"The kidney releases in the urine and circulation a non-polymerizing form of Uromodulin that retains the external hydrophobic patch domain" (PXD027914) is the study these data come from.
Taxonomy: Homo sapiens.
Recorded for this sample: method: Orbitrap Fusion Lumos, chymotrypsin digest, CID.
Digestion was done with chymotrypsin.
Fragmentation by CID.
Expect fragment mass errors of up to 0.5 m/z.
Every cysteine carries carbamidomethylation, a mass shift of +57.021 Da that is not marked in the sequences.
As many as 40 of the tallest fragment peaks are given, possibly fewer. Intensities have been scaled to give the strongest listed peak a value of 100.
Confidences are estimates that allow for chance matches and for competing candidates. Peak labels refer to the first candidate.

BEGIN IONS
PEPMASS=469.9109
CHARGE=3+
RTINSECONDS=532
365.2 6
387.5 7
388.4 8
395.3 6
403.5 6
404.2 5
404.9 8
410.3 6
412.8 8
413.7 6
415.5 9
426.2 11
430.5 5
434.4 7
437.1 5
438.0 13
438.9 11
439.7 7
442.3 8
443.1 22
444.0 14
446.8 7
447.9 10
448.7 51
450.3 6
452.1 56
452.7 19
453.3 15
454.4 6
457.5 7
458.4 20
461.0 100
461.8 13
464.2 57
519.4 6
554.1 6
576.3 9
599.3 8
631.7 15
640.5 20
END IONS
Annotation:
ion	m/z
y3	395.3
y4	452.1
p-H2O+++	464.2
y10++	576.3
y5	599.3
y11++	640.5
Peptide: KQNPNVKM[+15.9949]GGRY
Chance of being right: 0.99
Monoisotopic mass: 1406.7089 Da
Error: +1.4 ppm
Intensity explained: 26%
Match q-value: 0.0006
From protein: Beta-1,4-galactosyltransferase 1 (B4GALT1, P15291)
Location: 156-167